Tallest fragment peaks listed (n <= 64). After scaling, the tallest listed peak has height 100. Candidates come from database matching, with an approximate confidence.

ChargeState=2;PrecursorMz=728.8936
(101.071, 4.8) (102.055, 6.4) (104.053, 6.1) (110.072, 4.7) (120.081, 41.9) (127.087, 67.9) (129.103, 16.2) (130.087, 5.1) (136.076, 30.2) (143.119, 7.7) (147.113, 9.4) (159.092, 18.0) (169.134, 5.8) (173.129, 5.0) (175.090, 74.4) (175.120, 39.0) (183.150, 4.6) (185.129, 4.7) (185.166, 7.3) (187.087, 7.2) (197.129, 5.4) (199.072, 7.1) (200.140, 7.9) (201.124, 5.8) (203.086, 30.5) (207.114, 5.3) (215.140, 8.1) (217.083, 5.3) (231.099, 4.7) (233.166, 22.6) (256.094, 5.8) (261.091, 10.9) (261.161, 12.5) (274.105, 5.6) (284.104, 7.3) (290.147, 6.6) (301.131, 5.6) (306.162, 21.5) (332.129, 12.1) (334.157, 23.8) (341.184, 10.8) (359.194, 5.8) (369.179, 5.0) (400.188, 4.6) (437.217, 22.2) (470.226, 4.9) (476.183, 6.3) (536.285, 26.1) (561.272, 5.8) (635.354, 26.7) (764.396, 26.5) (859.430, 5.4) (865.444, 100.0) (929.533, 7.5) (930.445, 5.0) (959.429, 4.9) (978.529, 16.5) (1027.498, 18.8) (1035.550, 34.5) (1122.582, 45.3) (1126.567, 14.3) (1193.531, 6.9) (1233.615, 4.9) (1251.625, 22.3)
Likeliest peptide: WNQVEIVNVDIK 90%
Modifications: none | Formula: C66H105N17O20 | Theoretical neutral mass: 1455.7722 Da | Precursor mass error: +0.3 ppm | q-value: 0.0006 | Measured neutral mass: 1455.773 Da | Residues whose order the peaks leave open: W1-N2, Q3-V4, E5-I11
Marked peaks:
(101.071, 4.8)(imm(Q)) (102.055, 6.4)(imm(E)) (104.053, 6.1)(none) (110.072, 4.7)(none) (120.081, 41.9)(none) (127.087, 67.9)(none) (129.103, 16.2)(y(1)-H2O) (130.087, 5.1)(y(1)-NH3) (136.076, 30.2)(none) (143.119, 7.7)(none) (147.113, 9.4)(y(1)) (159.092, 18.0)(imm(W)) (169.134, 5.8)(none) (173.129, 5.0)(none) (175.090, 74.4)(none) (175.120, 39.0)(none) (183.150, 4.6)(none) (185.129, 4.7)(none) (185.166, 7.3)(none) (187.087, 7.2)(none) (197.129, 5.4)(none) (199.072, 7.1)(none) (200.140, 7.9)(none) (201.124, 5.8)(none) (203.086, 30.5)(none) (207.114, 5.3)(none) (215.140, 8.1)(none) (217.083, 5.3)(none) (231.099, 4.7)(none) (233.166, 22.6)(none) (256.094, 5.8)(none) (261.091, 10.9)(none) (261.161, 12.5)(none) (274.105, 5.6)(none) (284.104, 7.3)(b(2)-NH3) (290.147, 6.6)(none) (301.131, 5.6)(b(2)) (306.162, 21.5)(none) (332.129, 12.1)(none) (334.157, 23.8)(none) (341.184, 10.8)(none) (359.194, 5.8)(none) (369.179, 5.0)(none) (400.188, 4.6)(none) (437.217, 22.2)(none) (470.226, 4.9)(none) (476.183, 6.3)(none) (536.285, 26.1)(none) (561.272, 5.8)(none) (635.354, 26.7)(none) (764.396, 26.5)(none) (859.430, 5.4)(none) (865.444, 100.0)(none) (929.533, 7.5)(y(8)) (930.445, 5.0)(none) (959.429, 4.9)(none) (978.529, 16.5)(none) (1027.498, 18.8)(none) (1035.550, 34.5)(none) (1122.582, 45.3)(none) (1126.567, 14.3)(none) (1193.531, 6.9)(none) (1233.615, 4.9)(none) (1251.625, 22.3)(none)
Probable second peptide in the scan: AMESGITEVVFDR, 2+, precursor 727.35. Ions: 175.120 = y(1), 203.086 = b(2), 290.147 = y(2), 332.129 = b(3), 437.217 = y(3), 476.183 = b(5), 536.285 = y(4), 635.354 = y(5), 764.396 = y(6), 865.444 = y(7), 978.529 = y(8), 1035.550 = y(9), 1122.582 = y(10), 1251.625 = y(11)

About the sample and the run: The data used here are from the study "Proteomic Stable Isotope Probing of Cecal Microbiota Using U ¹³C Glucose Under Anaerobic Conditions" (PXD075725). Protease: trypsin. Instrument: Orbitrap Fusion Lumos, HCD.